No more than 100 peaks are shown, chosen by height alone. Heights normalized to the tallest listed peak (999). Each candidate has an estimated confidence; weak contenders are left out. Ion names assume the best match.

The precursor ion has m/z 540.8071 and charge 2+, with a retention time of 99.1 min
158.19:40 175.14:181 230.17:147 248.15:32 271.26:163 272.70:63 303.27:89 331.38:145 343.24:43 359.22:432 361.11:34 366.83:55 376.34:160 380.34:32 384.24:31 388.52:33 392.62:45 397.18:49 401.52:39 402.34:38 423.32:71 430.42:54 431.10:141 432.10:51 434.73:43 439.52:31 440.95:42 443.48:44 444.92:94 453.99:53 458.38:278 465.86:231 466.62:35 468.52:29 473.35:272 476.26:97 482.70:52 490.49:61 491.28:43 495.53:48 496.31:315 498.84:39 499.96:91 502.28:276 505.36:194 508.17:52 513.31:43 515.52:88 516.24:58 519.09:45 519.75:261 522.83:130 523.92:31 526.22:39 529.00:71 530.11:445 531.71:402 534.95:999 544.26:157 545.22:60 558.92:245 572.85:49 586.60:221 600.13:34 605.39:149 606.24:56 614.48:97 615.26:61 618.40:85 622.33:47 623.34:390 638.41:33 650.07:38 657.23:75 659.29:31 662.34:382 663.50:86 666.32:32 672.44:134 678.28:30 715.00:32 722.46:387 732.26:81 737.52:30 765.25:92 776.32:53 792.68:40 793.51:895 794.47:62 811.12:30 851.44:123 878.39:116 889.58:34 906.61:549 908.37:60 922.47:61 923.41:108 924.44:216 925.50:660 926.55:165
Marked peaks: b5 (793.51), b6 (906.61), b1 (359.22), precursor-H2O++ (531.71), y5 (623.34), y6 (722.46), b4 (662.34), b2 (458.38), y1 (175.14), y2-NH3 (271.26), b3 (605.39), a1 (331.38), y4 (476.26), b4 iso1 (663.50), b5 iso1 (794.47), a2 (430.42)
Candidates, best first:
1. (tmt)-EVFGMLR | 0.98
PTMs: a TMT 6/10/11-plex tag on the N-terminus; Monoisotopic mass: 1079.6000 Da; Bonds covered: 6 of 6; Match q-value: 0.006; Organism: Paratrimastix pyriformis; Residues the ladder does not order: none

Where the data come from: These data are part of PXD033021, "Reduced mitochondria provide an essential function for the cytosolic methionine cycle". Sample from Paratrimastix pyriformis. Sample conditions: material: cells; tmt channels: differential centrifugation subcellular fractions (LOPIT). Protein cleavage by trypsin. Fragmentation: CID; instrument: Orbitrap Fusion. The fragment scans are low resolution (about ±0.5 m/z).